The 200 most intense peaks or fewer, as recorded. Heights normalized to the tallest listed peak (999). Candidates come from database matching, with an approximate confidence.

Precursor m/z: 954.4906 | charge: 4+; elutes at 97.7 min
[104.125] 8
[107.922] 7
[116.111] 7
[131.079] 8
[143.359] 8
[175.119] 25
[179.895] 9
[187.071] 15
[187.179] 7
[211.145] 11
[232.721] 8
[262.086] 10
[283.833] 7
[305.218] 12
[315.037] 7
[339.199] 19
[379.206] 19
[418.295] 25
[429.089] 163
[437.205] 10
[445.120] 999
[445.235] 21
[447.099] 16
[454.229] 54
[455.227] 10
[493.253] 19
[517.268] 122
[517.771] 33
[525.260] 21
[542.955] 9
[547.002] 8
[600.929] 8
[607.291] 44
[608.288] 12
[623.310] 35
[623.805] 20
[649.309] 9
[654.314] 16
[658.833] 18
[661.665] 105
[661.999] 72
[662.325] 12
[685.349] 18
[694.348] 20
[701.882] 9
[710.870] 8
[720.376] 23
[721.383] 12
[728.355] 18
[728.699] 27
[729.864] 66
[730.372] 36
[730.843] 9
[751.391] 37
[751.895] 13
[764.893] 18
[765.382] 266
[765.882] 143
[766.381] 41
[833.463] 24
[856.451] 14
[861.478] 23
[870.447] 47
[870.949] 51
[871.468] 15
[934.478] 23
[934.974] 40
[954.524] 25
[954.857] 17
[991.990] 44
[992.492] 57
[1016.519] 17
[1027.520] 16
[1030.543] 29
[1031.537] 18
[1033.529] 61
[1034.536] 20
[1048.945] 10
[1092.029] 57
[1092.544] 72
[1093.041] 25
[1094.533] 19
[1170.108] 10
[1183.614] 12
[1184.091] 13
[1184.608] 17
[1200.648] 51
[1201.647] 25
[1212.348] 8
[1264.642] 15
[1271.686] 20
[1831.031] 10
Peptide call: [iTRAQ8plex]-RREDGDPDAAAAPLQDAELALAGINM[Oxidation]LLNNGFR (prob. 99%)
Modifications: an iTRAQ 8-plex tag on the N-terminus and oxidation on M26
Error: -1.1 ppm
Bond coverage: 21 of 32
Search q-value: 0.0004
Protein: Tetratricopeptide repeat domain 39C (Ttc39c, A0A0G2JXC8)
Position in protein: 11-43
Stretches of unproven order: R1-D4, G5-D6, P7-D8, P13-L14, L19-A20, L21-A22, G23-I24, N25-M26, G31-F32
Matched peaks:
116.111	tag reporter
175.119	y1
187.071	internal DA
211.145	internal PL
262.086	internal NM[Oxidation]
339.199	internal PLQ
379.206	y3
454.229	internal PLQD
455.227	internal PLQD isotope
493.253	y4
517.268	b6++
517.771	b6++ isotope
525.260	internal PLQDA
607.291	y5
608.288	y5 isotope
623.310	b8++
623.805	b8++ isotope
654.314	internal PLQDAE
658.833	b9++
661.665	b16+++
661.999	b16+++ isotope
662.325	b16+++ 2nd isotope
685.349	b17+++
694.348	b10++
720.376	y6
721.383	y6 isotope
728.355	b18+++
728.699	b18+++ isotope
729.864	b11++
730.372	b11++ isotope
765.382	b12++
765.882	b12++ isotope
766.381	b12++ 2nd isotope
833.463	y7
861.478	b4
870.447	b14++
870.949	b14++ isotope
934.478	b15++
934.974	b15++ isotope
991.990	b16++
992.492	b16++ isotope
1016.519	b6-NH3
1027.520	b17++
1030.543	y9-CH4SO
1031.537	y9-CH4SO isotope
1033.529	b6
1034.536	b6 isotope
1092.029	b18++
1092.544	b18++ isotope
1093.041	b18++ 2nd isotope
1094.533	y9
1170.108	y22-H2O++
1184.091	b20++
1184.608	b20++ isotope
1200.648	y11-CH4SO
1201.647	y11-CH4SO isotope
1264.642	y11
1271.686	y12-CH4SO

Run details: The sample is from Rattus rattus. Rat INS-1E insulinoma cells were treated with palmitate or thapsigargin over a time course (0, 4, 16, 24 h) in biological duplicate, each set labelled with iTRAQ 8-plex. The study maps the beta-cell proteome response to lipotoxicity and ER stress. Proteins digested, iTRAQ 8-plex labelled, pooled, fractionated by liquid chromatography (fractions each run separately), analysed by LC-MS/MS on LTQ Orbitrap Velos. The digesting enzyme was trypsin. MS2 spectra: HCD, acquired on LTQ Orbitrap Velos.